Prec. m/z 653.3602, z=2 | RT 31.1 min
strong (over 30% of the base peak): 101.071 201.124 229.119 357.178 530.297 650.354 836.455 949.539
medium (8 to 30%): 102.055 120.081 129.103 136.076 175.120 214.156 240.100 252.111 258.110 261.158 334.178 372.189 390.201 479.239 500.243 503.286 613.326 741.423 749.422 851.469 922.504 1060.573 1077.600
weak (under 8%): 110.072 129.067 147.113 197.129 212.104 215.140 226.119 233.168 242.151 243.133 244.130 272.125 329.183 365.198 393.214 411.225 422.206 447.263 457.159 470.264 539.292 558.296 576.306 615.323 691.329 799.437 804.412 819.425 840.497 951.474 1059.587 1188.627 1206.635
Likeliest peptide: VEQISVFLENK
P(correct): 0.99
Modifications: none
Chemical formula: C59H96N14O19
Calculated mass: 1304.6976 Da
Precursor mass error: +6.3 ppm
Bonds covered: 10 of 10
Protein's organism: Nitratidesulfovibrio vulgaris
Precursor neutral mass: 1304.706 Da
Ion assignments:
101.07	imm(Q)
102.06	imm(E)
120.08	imm(F)
129.10	y1-H2O
147.11	y1
201.12	a2
214.16	int. QI-CO
215.14	int. LE-CO
229.12	b2
240.10	int. EQ-H2O
242.15	int. QI
243.13	int. LE
244.13	y2-NH3
258.11	int. EQ
261.16	y2
329.18	a3
334.18	int. SVF
357.18	b3
372.19	y3-H2O
390.20	y3
447.26	int. ISVF
470.26	b4
503.29	y4
530.30	y9-H2O^2
650.35	y5
749.42	y6
819.43	y7-NH3
836.46	y7
949.54	y8
1059.59	y9-H2O
1060.57	y9-NH3
1077.60	y9
1188.63	y10-H2O
1206.64	y10
Probable second peptide in the scan: NHLNPNYELEKLREIPDEDVVKIMGHR, charge 5, m/z 652.54; its peaks: y1 175.12, b2 252.11, b4 479.24, y4 500.24, y5 613.33, y6 741.42, y7 840.50

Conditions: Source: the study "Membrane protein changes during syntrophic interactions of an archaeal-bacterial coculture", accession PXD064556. The study covers Nitratidesulfovibrio vulgaris str. Hildenborough and Methanococcus maripaludis S2. Digestion was done with trypsin. Peptides were fragmented with HCD and the spectra were recorded on Orbitrap Exploris 480.